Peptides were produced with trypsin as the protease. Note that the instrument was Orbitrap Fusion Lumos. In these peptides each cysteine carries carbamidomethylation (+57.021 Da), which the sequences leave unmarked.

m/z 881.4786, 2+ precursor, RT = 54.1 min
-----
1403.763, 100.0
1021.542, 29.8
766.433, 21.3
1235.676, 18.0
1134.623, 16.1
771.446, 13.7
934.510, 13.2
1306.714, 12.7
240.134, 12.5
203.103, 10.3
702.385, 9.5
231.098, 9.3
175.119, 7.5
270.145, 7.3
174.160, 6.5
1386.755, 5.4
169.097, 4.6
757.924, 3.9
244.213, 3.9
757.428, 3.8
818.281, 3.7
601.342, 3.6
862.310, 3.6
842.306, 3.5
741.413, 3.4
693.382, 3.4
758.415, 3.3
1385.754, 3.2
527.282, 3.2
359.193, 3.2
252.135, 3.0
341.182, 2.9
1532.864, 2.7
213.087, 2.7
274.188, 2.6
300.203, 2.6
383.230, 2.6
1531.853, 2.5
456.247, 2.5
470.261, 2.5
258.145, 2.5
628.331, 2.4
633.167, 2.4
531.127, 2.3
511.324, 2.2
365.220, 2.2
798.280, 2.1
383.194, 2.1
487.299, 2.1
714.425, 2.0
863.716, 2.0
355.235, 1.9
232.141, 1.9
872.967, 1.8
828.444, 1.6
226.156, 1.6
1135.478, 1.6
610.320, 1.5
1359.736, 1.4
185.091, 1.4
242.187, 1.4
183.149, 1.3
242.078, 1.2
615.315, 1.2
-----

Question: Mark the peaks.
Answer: y1 +R 175.119; y2 +V 274.188; y4 +NV 487.299; y5 +N 601.342; y6 +I 714.425; y7 +G 771.446; y8 +Y 934.510; y9 +S 1021.542; y10 +L 1134.623; y11 +T 1235.676; y12 +A 1306.714; y13 +P 1403.763; y13²⁺ 702.385; y14 +K 1531.853; y14²⁺ 766.433; b2 +TE 231.098; b3 +K 359.193; b4 +P 456.247; b5 +A 527.282; b6 +T 628.331; b7 +L 741.413; b8 +S 828.444; y13-H2O 1385.754; y13-H2O²⁺ 693.382; y14-H2O²⁺ 757.428; y14-NH3²⁺ 757.924; b2-H2O 213.087; b3-H2O 341.182; b6-H2O 610.320; a2 203.103; precursor-NH3²⁺ 872.967; internal PA 169.097; internal KP 226.156; internal EK-H2O 240.134; internal PAT-H2O 252.135; internal EK 258.145; internal PAT 270.145; internal PATL 383.230; internal PATLS 470.261; y13-H2O M+1 1386.755; y14 M+1 1532.864

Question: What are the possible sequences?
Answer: TEKPATLSYGINNVVR, firm

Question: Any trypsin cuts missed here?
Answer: Missed sites: 0.